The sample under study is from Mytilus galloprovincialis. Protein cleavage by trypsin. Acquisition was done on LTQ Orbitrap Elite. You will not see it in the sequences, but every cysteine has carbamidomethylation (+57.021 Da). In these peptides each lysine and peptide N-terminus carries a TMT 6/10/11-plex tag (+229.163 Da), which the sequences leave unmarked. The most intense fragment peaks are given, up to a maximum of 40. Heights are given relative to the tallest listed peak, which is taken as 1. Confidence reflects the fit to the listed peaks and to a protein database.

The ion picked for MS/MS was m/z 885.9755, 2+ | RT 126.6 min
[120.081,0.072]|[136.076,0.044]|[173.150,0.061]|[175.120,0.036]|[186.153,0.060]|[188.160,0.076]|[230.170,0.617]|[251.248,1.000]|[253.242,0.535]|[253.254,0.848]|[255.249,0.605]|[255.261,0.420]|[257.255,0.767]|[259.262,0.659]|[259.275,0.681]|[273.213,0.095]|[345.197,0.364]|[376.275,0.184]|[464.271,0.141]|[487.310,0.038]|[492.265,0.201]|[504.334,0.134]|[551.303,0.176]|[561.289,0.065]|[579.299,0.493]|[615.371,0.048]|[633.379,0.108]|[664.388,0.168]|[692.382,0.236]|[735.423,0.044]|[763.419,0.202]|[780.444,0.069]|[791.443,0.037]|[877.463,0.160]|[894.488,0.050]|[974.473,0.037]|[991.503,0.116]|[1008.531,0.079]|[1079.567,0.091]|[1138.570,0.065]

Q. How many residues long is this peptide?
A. It contains 11 residues.

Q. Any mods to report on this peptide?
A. Negative.

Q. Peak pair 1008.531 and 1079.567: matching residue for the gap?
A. The gap equals 71.036 and corresponds to alanine (A), which has a residue mass of 71.037.

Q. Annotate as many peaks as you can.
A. {"376.275": "y1", "504.334": "y2", "633.379": "y3", "780.444": "y4", "894.488": "y5", "1008.531": "y6", "1079.567": "y7", "345.197": "b1", "492.265": "b2", "579.299": "b3", "692.382": "b4", "763.419": "b5", "877.463": "b6", "991.503": "b7", "1138.570": "b8", "487.310": "y2-NH3", "615.371": "y3-H2O", "561.289": "b3-H2O", "974.473": "b7-NH3", "464.271": "a2", "551.303": "a3", "664.388": "a4", "735.423": "a5", "120.081": "imm F", "230.170": "cleaved tag"}

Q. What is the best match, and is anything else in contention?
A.
1. DFSIANNFEQK | almost certain, 99%